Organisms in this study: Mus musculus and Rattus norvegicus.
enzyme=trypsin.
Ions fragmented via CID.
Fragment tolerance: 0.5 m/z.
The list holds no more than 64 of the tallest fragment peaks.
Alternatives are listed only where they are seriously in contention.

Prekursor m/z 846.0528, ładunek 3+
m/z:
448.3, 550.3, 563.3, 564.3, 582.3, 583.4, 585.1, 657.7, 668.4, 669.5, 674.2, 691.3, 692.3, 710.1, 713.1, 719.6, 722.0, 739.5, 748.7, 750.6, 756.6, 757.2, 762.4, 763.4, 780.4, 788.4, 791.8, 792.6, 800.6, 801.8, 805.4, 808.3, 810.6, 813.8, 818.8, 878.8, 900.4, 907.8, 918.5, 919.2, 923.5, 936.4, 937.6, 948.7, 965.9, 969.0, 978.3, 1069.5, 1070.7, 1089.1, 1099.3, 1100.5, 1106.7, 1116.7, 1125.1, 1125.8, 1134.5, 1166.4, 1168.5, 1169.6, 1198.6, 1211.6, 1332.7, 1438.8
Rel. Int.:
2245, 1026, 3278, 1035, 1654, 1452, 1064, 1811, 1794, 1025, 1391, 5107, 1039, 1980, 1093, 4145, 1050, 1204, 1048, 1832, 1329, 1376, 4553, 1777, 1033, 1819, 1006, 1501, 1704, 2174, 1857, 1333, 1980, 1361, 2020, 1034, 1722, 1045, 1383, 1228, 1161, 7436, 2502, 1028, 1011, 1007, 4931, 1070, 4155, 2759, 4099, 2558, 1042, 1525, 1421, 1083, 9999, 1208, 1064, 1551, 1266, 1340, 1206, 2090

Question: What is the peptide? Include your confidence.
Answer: {"GVLPTNPEESWQVYSSAQDSEGR": "99%"}

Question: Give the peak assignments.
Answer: 448.3 y4; 563.3 y5 +D; 691.3 y6 +Q; 762.4 y7 +A; 936.4 y9 +SS; 1099.3 y10 +Y; 550.3 y10^2; 1198.6 y11 +V; 800.6 y14^2 +SWQ; 978.3 y17^2 +PEE; 1134.5 y20^2 +PTN; 582.3 b6; 719.6 b13^2; 923.5 b17^2; 780.4 a8; 564.3 y5 isotope; 692.3 y6 isotope; 763.4 y7 isotope; 1100.5 y10 isotope

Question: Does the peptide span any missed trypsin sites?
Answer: Zero.